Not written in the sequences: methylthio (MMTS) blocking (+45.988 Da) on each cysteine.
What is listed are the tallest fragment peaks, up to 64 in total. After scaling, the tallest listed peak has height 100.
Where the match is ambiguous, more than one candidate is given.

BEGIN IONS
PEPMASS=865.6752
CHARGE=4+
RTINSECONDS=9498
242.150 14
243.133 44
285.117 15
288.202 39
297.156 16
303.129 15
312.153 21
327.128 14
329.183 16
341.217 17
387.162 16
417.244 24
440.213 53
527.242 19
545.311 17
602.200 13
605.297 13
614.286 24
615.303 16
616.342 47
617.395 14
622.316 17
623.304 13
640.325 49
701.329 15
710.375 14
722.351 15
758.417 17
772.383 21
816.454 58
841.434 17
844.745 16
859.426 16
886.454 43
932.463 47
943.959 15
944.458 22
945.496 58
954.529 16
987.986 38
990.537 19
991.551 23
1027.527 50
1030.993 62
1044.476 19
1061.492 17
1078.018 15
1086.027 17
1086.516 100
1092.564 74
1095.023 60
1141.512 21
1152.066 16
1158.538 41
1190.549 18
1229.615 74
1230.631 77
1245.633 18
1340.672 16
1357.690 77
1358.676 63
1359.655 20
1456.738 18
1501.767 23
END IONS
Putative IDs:
#1 EISQSINSANNIQSSDSDLVQHFESLAQEIR | firm, 99%
Mods: none | Calculated mass: 3458.6550 Da | Error: +4.8 ppm | Share of listed intensity explained: 64% | Protein's organism: Saccharomyces cerevisiae | Measured neutral mass: 3458.672 Da | Stretches of unproven order: E1-I2, S3-N7, A9-N10, S17-L19, S25-L26, I30-R31
Ions assigned: {"internal IQ": 242.150, "b2": 243.133, "internal SQS-H2O": 285.117, "y2": 288.202, "internal SQS": 303.129, "b3-H2O": 312.153, "internal ISQ": 329.183, "internal LVQ": 341.217, "internal NSAN": 387.162, "y3": 417.244, "b4-H2O": 440.213, "b5-H2O": 527.242, "y4": 545.311, "y5": 616.342, "b6-H2O": 640.325, "b7": 772.383, "y7": 816.454, "b8": 859.426, "y15²⁺": 886.454, "y16²⁺": 943.959, "y16²⁺+i": 944.458, "y8": 945.496, "y18²⁺": 1030.993, "b10": 1044.476, "y19-H2O²⁺": 1086.027, "y19-NH3²⁺": 1086.516, "y9": 1092.564, "y19²⁺": 1095.023, "b11-NH3": 1141.512, "b11": 1158.538, "y10": 1229.615, "y11-NH3": 1340.672, "y11": 1357.690, "y12": 1456.738}

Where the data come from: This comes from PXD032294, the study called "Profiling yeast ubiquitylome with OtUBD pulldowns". Species of origin: Saccharomyces cerevisiae. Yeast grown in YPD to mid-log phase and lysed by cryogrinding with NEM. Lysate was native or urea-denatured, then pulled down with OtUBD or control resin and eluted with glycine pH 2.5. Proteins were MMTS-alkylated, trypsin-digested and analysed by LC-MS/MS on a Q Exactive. Sample details: material: whole cell lysate, affinity pulldown eluate; medium: YPD; time: mid-exponential phase. Enzyme: trypsin. For these measurements the instrument was Q Exactive.